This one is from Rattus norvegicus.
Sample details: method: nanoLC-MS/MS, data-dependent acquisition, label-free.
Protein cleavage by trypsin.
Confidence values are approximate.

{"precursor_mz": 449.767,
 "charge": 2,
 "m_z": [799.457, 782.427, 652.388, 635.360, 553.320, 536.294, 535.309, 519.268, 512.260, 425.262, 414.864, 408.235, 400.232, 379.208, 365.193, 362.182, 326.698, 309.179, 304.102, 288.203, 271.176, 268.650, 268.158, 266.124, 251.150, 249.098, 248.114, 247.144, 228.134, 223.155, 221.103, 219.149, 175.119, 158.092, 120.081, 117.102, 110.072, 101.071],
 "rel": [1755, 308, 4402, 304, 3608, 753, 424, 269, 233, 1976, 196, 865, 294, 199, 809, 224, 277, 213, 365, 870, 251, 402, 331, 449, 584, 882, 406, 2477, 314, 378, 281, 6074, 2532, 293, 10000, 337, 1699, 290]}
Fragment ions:
m/z 175.12: y1
m/z 288.20: y2
m/z 425.26: y3
m/z 553.32: y4
m/z 652.39: y5
m/z 326.70: y5^2+
m/z 799.46: y6
m/z 400.23: y6^2+
m/z 247.14: b2
m/z 158.09: y1-NH3
m/z 271.18: y2-NH3
m/z 408.24: y3-NH3
m/z 535.31: y4-H2O
m/z 536.29: y4-NH3
m/z 268.65: y4-NH3^2+
m/z 635.36: y5-NH3
m/z 782.43: y6-NH3
m/z 219.15: a2
m/z 223.16: int HI-CO
m/z 228.13: int VQ
m/z 251.15: int HI
m/z 266.12: int QH
m/z 365.19: int VQH
m/z 379.21: int QHI
m/z 512.26: int FVQH
m/z 101.07: Imm-Q
m/z 110.07: Imm-H
m/z 120.08: Imm-F
Suggested sequence: VFVQHIR - 99%
Elemental formula: C42H67N13O9 | Share of listed intensity explained: 92% | Bond coverage: 6 of 6 | Source protein: Alpha-2u globulin (Mup4l4, F7EMS3) | Precursor neutral mass: 897.519 Da | Stretches of unproven order: none